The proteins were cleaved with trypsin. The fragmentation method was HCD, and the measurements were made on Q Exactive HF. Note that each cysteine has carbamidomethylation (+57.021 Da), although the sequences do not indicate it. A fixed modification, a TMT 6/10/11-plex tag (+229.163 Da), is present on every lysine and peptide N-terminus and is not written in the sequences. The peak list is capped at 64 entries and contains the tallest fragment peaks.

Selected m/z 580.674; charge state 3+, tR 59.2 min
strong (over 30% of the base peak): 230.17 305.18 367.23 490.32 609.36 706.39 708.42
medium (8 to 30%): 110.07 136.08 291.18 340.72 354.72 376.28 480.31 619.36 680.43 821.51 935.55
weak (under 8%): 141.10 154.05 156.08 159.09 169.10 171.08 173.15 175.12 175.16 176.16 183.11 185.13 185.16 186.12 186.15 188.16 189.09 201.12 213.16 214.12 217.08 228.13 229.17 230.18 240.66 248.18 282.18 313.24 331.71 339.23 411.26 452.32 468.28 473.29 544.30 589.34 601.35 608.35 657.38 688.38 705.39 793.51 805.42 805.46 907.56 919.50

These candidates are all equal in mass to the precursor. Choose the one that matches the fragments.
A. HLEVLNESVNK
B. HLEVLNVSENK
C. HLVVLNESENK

Select B (HLEVLNVSENK). b and y ions matched to peaks: 15 for A, 17 for B and 7 for C.

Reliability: 99%
Explained peaks: Imm-H (110.07), VL-CO internal (185.16), NV-CO internal (186.12), SE-CO internal (189.09), VL internal (213.16), NV internal (214.12), SE internal (217.08), LN internal (228.13), whole tag (230.17), b2²⁺ (240.66), b3²⁺ (305.18), a1 (339.23), b4²⁺ (354.72), b1 (367.23), y1 (376.28), b5²⁺ (411.26), a2 (452.32), b6²⁺ (468.28), y2-NH3 (473.29), b2 (480.31), y2 (490.32), y3-H2O (601.35), b3 (609.36), y3 (619.36), a4 (680.43), y4-H2O (688.38), y4 (706.39), b4 (708.42), a5 (793.51), y5 (805.46), b5 (821.51), a6 (907.56), y6 (919.50), b6 (935.55)